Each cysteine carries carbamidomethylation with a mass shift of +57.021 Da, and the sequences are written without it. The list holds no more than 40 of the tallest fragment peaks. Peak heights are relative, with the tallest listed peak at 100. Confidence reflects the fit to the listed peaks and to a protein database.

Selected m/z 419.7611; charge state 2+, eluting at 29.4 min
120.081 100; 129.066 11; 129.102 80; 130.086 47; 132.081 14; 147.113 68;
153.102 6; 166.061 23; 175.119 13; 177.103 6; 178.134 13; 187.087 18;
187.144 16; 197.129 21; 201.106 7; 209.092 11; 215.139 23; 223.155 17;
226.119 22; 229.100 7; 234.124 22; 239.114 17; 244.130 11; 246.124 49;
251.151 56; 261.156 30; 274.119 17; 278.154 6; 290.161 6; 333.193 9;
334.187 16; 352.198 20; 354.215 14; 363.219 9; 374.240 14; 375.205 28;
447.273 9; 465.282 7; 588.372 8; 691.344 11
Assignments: 147.113 y1, 261.156 y2, 374.240 y3, 588.372 y5, 363.219 y6(2+), 251.151 b2, 352.198 b3, 465.282 b4, 129.102 y1-H2O, 130.086 y1-NH3, 244.130 y2-NH3, 354.215 y6-H2O(2+), 334.187 b3-H2O, 447.273 b4-H2O, 223.155 a2
Sequence: LHTIINK, very high
Mods: none
Chemical formula: C38H67N11O10
Calculated monoisotopic mass: 837.5072 Da
Precursor mass error: +0.5 ppm
Share of listed intensity explained: 46%
Cleavages seen: 6 of 6
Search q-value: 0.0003
Source protein: Flagellar assembly protein FliH (TDE_1217, Q73ND8)
Location: 165-171
Species: Treponema denticola
Precursor neutral mass: 837.508 Da
Residues the ladder does not order: none

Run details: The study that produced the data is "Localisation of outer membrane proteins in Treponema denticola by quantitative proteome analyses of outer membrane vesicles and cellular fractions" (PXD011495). Derived from Treponema denticola ATCC 35405. The sample: strain: ATCC 35405. Protease used: trypsin. Mass spectrometer Q Exactive, fragmentation HCD.